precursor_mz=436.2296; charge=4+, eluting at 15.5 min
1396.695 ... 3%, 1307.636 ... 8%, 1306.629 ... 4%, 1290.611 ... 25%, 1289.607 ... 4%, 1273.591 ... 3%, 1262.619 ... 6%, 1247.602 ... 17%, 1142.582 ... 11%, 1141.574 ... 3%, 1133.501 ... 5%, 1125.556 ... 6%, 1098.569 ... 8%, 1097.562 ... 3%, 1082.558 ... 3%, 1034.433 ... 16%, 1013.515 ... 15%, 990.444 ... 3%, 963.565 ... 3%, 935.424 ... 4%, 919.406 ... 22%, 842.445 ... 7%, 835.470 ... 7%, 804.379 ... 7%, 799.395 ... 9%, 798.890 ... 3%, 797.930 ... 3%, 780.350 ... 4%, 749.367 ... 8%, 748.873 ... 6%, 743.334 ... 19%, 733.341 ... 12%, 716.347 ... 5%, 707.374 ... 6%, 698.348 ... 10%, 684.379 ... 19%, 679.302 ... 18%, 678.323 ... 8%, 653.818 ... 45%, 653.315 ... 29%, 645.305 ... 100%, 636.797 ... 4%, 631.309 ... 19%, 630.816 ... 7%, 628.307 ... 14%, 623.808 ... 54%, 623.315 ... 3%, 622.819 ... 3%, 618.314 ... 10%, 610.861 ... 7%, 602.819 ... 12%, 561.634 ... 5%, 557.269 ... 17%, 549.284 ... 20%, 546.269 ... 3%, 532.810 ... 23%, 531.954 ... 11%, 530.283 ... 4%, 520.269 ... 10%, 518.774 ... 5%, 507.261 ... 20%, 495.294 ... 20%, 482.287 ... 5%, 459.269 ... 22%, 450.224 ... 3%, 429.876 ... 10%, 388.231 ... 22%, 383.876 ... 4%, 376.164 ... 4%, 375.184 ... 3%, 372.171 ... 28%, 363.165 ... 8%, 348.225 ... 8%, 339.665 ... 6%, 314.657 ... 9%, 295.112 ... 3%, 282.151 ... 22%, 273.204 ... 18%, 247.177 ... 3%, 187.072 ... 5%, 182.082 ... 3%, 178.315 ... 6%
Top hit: KTTFDPKKTRM[Oxidation]EPF
Match probability: 0.99
Chemical formula: C78H124N20O23S | Monoisotopic mass: 1740.8869 Da | Mass error: +1.4 ppm | Explained intensity: 20% | Cleavages seen: 12 of 13 | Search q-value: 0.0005 | Species: Homo sapiens | Neutral mass: 1740.889 Da | Order not fixed by the main ion series: E12-P13
Peaks accounted for: 532.810 c9++ | 495.294 c4 | 684.379 c11++ | 679.302 z5 | 1247.602 y10-NH3 | 531.954 c13+++ | 698.348 z11++ | 799.395 z13++ | 348.225 c3 | 835.470 c7 | 610.861 c10++ | 748.873 z12++ | 707.374 c6 | 518.774 z8++ | 482.287 c8++ | 780.350 z6 | 376.164 z3 | 383.876 y9+++ | 247.177 c2 | 1396.695 z11+H | 798.890 y13-NH3++ | 963.565 c8

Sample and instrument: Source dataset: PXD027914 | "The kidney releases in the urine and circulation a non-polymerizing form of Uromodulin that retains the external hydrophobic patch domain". The specimen is from Homo sapiens. Experimental condition: method: Orbitrap Fusion Lumos, chymotrypsin digest, EThcD. The peptides come from proteins digested with chymotrypsin. Ions fragmented via EThcD.